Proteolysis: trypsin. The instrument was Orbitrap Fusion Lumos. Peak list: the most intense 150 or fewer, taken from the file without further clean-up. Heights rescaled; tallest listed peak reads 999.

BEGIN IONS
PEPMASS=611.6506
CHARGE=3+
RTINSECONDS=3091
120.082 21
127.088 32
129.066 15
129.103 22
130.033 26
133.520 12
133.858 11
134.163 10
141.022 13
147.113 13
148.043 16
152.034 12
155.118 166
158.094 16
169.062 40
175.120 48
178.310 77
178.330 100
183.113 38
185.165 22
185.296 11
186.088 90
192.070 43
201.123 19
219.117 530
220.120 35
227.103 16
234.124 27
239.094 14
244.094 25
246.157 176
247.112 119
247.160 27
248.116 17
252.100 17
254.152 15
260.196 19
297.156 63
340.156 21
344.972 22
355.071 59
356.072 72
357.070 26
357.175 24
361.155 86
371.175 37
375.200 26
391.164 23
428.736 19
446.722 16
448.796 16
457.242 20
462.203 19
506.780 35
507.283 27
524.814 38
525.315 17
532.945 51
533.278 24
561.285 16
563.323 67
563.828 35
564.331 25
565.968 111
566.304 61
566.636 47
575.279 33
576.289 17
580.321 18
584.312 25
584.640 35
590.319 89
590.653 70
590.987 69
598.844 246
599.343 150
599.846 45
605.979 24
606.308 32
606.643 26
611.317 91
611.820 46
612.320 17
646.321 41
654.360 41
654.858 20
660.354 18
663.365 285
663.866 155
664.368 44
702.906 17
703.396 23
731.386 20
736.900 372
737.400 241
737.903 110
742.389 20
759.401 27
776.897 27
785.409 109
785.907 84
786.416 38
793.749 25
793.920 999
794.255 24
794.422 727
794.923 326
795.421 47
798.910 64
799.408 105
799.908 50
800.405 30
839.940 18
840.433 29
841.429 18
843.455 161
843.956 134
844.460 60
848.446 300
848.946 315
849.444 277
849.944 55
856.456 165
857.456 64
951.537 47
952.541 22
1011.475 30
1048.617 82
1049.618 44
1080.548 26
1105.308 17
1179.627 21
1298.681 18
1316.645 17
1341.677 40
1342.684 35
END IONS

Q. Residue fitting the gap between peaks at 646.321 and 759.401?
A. Gap 113.080: leucine or isoleucine (L/I), residue mass 113.084.

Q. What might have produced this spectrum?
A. M(+15.99)VNFEALRPLAAEEAR 99%

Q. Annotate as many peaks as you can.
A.
175.120,y1+
246.157,y2+
375.200,y3+
575.279,y5+
646.321,y6+
759.401,y7+
856.456,y8+
428.736,y8++
506.780,y9++
563.323,y10++
598.844,y11++
663.365,y12++
736.900,y13++
793.920,y14++
843.455,y15++
247.112,b2+
361.155,b3+
158.094,y1-NH3+
654.360,y12-H2O++
785.409,y14-NH3++
183.113,b2-CH4SO+
297.156,b3-CH4SO+
219.117,a2+
590.319,prec-CH4SO+++
605.979,prec-NH3+++
391.164,internal NFE
462.203,internal NFEA
120.082,imm(F)
220.120,a2+ isotope
247.160,y2+ isotope
248.116,b2+ isotope
507.283,y9++ isotope
563.828,y10++ isotope
564.331,y10++ 2nd isotope
590.653,prec-CH4SO+++ isotope
590.987,prec-CH4SO+++ 2nd isotope
599.343,y11++ isotope
599.846,y11++ 2nd isotope
606.308,prec-NH3+++ isotope
606.643,prec-NH3+++ 2nd isotope
654.858,y12-H2O++ isotope
663.866,y12++ isotope
664.368,y12++ 2nd isotope
737.400,y13++ isotope
737.903,y13++ 2nd isotope
785.907,y14-NH3++ isotope
786.416,y14-NH3++ 2nd isotope
794.422,y14++ isotope
794.923,y14++ 2nd isotope
795.421,y14++ 3rd isotope
843.956,y15++ isotope
844.460,y15++ 2nd isotope
857.456,y8+ isotope

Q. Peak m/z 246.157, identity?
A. Identity of m/z 246.157: y2+ - the last 2 residues (AR), charge 1+.

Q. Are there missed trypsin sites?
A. None present.